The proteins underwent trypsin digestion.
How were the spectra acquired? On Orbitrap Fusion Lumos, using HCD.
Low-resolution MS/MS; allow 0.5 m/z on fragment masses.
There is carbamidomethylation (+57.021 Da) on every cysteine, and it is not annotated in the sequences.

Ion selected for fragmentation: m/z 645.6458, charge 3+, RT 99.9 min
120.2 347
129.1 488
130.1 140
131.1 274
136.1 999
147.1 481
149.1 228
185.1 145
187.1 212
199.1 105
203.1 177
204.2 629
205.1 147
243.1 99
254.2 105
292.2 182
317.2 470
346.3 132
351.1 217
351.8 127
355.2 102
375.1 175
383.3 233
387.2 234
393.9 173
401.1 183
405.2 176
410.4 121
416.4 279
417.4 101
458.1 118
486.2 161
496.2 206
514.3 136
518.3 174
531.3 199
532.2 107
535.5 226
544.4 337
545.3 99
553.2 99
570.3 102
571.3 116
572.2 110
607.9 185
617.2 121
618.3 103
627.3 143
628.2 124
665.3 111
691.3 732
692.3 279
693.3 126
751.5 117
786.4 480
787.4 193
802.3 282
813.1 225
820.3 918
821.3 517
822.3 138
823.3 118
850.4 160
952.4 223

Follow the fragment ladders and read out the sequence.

The neutral mass is 1933.916 Da for the 3+ precursor at m/z 645.6458.

The y ladder begins at 19.018 (water plus a proton) and is read from the C-terminus:
y1 147.1: +128.1 = K/Q
y2 204.2: +57.1 = G
y3 317.2: +113.0 = L/I
y4 416.4: +99.2 = V
y5 531.3: +114.9 = D
y6 691.3: +160.0 = C(+57.02)
y7 820.3: +129.0 = E
Last y ion to whole peptide (MH+): 1114.6 = a gap, not read here

b series, read from the N-terminus, beginning at a proton (1.007):
b2 292.2: +291.2 = possibly C(+57.02) + M, or K/Q + Y (order not shown)
b3 405.2: +113.0 = L/I
b4 518.3: +113.1 = L/I
b5 665.3: +147.0 = F
b ion 952.4: +287.1 = possibly M + R, or T + W (order not shown)

Between the cleavages of b 952.4 and y 820.3, by the precursor mass: 163.2 = Y

Sequence with mass gaps: (291.2 Da)LLF(287.1 Da)YECDVLG(K/Q). Mass does not tell L from I, so L stands for either.

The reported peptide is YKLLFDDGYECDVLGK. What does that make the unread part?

Gap 291.2 -> YK (291.158)
Gap 287.1 -> DDG (287.075)
Total: 1933.913 Da calculated, 1933.916 Da from the precursor.

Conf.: 99%
Assignments: 120.2 imm. F | 129.1 y1-H2O | 136.1 imm. Y | 147.1 y1 | 187.1 y2-NH3 | 203.1 b3²⁺ | 204.2 y2 | 292.2 b2 | 317.2 y3 | 346.3 y6²⁺ | 405.2 b3 | 416.4 y4 | 417.4 y4 M+1 | 514.3 y5-NH3 | 518.3 b4 | 531.3 y5 | 665.3 b5 | 691.3 y6 | 692.3 y6 M+1 | 751.5 b12-H2O²⁺ | 820.3 y7 | 821.3 y7 M+1 | 952.4 b8